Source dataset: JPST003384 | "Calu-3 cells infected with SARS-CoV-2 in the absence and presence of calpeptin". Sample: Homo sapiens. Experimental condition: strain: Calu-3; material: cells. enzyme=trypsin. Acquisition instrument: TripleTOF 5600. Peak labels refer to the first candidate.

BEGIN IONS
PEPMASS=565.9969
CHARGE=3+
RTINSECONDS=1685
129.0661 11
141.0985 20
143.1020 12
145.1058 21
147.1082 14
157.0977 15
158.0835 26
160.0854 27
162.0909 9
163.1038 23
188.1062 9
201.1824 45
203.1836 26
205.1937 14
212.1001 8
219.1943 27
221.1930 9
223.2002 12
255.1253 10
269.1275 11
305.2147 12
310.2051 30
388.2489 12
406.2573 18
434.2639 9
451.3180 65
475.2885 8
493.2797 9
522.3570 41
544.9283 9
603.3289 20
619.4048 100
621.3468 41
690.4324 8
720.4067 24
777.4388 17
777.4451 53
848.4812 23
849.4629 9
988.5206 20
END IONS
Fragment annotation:
y1 +K[iTRAQ8plex]	451.3180
y2 +A	522.3570
y3 +P	619.4048
y3(2+)	310.2051
y4 +A	690.4324
b1 +[iTRAQ8plex]-T	406.2573
b2 +S	493.2797
b3 +Q	621.3468
b4 +V	720.4067
b5 +G	777.4388
b6 +A	848.4812
b2-H2O	475.2885
b3-H2O	603.3289
b8-H2O	988.5206
int. GA	129.0661
int. VG	157.0977
Proposed peptide: [iTRAQ8plex]-TSQVGAASAPAK[iTRAQ8plex] - 99%
Formula: C59[13C]14H126N20[15N]2O23 | Calculated mass: 1694.9777 Da | Cleavages seen: 10 of 11 | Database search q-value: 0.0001 | Species: Homo sapiens | Order taken from the database: A7-S8